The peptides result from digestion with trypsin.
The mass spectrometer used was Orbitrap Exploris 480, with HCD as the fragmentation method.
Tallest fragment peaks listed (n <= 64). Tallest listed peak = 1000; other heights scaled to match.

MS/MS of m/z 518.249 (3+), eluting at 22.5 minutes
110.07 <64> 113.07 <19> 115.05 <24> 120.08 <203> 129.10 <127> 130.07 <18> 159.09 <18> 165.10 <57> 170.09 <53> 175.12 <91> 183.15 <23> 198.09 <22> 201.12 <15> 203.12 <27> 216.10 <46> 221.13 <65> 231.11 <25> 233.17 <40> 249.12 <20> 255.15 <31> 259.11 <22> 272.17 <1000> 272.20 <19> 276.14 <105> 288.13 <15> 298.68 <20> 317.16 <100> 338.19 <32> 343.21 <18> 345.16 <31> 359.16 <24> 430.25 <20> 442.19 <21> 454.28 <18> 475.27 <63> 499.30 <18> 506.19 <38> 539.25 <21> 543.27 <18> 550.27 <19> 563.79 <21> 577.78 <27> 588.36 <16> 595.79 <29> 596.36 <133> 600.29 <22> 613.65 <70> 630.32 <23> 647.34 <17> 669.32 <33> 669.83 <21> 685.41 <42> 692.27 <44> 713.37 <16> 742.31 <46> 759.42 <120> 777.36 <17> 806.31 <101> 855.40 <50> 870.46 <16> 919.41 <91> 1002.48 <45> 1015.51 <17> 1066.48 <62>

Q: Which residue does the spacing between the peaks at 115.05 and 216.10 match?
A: Difference 101.05, in line with threonine (T) (residue mass 101.05).

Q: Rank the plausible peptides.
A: GGTFINWM[+15.9949]KDDPR
P(correct): 99%
Runners-up: none

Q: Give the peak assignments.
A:
| m/z | ion |
|---|---|
| 175.12 | y1 |
| 272.17 | y2 |
| 630.32 | y5 |
| 777.36 | y6 |
| 539.25 | y8^2+ |
| 595.79 | y9^2+ |
| 669.32 | y10^2+ |
| 115.05 | b2 |
| 216.10 | b3 |
| 255.15 | y2-17 |
| 563.79 | y9-64^2+ |
| 198.09 | b3-18 |
| 345.16 | b4-18 |
| 221.13 | int(TF-28) |
| 231.11 | int(TF-18) |
| 249.12 | int(TF) |
| 359.16 | int(KDD) |
| 506.19 | int(M[+15.9949]KDD) |
| 120.08 | imm F |
| 159.09 | imm W |

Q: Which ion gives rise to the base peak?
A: m/z 272.17 is y2: the last 2 residues (PR), charge 1+.

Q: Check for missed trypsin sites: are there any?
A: n = 1; after K9.

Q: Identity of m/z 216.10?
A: The peak at m/z 216.10 belongs to b3, i.e. the first 3 residues (GGT), charge 1+.

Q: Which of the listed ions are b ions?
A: b2 and b3.